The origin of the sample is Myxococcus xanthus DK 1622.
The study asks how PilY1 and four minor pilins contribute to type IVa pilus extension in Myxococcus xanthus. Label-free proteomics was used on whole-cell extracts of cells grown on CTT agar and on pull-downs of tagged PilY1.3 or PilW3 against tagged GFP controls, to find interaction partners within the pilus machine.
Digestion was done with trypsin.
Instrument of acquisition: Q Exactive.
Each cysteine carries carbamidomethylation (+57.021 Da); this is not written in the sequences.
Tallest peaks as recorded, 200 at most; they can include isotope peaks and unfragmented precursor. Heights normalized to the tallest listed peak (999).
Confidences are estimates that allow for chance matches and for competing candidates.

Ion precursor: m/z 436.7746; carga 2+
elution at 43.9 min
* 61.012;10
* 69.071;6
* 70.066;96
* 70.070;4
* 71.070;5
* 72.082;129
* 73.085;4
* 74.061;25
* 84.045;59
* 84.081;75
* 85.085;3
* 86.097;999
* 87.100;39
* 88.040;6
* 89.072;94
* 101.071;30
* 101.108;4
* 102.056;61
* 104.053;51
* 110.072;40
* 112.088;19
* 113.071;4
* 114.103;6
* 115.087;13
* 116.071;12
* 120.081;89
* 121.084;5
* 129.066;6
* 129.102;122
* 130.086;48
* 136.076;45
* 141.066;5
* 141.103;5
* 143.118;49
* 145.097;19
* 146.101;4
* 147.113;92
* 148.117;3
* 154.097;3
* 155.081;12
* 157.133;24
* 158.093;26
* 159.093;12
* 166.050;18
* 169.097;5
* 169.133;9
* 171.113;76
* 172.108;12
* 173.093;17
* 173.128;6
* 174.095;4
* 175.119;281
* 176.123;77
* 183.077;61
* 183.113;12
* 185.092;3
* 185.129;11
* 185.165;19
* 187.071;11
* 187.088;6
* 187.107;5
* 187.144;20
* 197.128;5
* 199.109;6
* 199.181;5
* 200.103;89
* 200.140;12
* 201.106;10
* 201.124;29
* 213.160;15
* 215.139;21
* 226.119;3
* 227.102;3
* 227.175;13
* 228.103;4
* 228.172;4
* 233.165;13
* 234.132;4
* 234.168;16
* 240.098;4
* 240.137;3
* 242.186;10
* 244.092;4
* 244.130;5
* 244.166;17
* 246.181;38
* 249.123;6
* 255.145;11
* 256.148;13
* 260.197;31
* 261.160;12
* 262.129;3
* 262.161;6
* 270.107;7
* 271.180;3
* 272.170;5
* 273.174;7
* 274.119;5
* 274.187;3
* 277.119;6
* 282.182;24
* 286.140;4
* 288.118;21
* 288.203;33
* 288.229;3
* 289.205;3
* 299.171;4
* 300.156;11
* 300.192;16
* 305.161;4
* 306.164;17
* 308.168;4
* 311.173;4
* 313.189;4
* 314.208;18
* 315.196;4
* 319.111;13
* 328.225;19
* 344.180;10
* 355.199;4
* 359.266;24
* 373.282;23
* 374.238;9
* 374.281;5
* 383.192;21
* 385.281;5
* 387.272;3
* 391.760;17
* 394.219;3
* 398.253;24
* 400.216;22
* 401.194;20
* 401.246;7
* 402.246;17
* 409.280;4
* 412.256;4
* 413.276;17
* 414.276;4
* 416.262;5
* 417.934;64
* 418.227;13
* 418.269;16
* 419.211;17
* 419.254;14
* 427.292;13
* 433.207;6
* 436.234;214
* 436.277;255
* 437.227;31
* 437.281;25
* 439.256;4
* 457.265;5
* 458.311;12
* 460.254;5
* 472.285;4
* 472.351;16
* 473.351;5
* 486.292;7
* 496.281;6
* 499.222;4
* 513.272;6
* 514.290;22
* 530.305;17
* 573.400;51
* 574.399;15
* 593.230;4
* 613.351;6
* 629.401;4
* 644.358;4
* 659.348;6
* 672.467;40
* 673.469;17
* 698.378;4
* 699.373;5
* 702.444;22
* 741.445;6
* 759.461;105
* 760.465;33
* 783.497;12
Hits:
* LGETLLVK (0.99)
Modifications: none | Chemical formula: C40H73N9O12 | Error: -3.7 ppm | Matched intensity: 47% | Cleavages seen: 7 of 7 | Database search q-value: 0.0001 | Taxon: Myxococcus xanthus | Residues the ladder does not order: none
Assigned peaks:
imm(V): 72.082
imm(V) iso1: 73.085
imm(T): 74.061
imm(E-H2O): 84.045
imm(K-NH3): 84.081
imm(K-NH3) iso1: 85.085
imm(L/I): 86.097
imm(L/I) iso1: 87.100
imm(K): 101.108
imm(E): 102.056
y1-H2O: 129.102
y1-NH3: 130.086
a2: 143.118
y1: 147.113
y1 iso1: 148.117
b2: 171.113
internal LV-CO: 185.165
internal GE: 187.071
internal TL-CO: 187.144
internal TL-H2O: 197.128
internal LL-CO: 199.181
internal LV: 213.160
internal TL: 215.139
internal LL: 227.175
y2-H2O: 228.172
y2: 246.181
internal GET-H2O: 270.107
internal GET: 288.118
b3: 300.156
internal TLL: 328.225
internal ETL: 344.180
y3: 359.266
b4-H2O: 383.192
internal TLLV: 427.292
internal ETLL: 457.265
y4: 472.351
y4 iso1: 473.351
a5: 486.292
b5-H2O: 496.281
b5: 514.290
y5: 573.400
y5 iso1: 574.399
y6: 702.444
y7-H2O: 741.445
y7: 759.461
y7 iso1: 760.465